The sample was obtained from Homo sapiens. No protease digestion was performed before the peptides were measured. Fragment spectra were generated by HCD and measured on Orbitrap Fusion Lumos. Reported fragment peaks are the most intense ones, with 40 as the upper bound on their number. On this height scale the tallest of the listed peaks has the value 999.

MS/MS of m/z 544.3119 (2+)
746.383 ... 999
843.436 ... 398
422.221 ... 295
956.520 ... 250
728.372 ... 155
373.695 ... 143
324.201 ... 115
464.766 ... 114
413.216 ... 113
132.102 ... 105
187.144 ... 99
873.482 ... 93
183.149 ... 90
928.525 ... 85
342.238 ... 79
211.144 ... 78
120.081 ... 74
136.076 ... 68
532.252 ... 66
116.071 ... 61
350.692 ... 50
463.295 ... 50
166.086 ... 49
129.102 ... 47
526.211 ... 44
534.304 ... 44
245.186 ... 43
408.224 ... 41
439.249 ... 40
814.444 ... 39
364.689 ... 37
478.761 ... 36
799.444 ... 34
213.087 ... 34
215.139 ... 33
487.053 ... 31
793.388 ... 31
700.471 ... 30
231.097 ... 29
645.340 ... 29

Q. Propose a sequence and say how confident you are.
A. TIRYPDPLI, probability 0.99

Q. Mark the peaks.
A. {"b6": 746.383, "b7": 843.436, "b7++": 422.221, "b8": 956.520, "b6-H2O": 728.372, "b6++": 373.695, "b7-H2O++": 413.216, "y1": 132.102, "a2": 187.144, "y7": 873.482, "internal-PL-CO": 183.149, "a8": 928.525, "y3": 342.238, "internal-PL": 211.144, "immonium Y": 136.076, "internal-RYPD": 532.252, "b4": 534.304, "y2": 245.186, "b6-H2O++": 364.689, "b8++": 478.761, "internal-PD": 213.087, "b2": 215.139}

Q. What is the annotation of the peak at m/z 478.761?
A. m/z 478.761 is b8++: the first 8 residues (TIRYPDPL), charge 2+.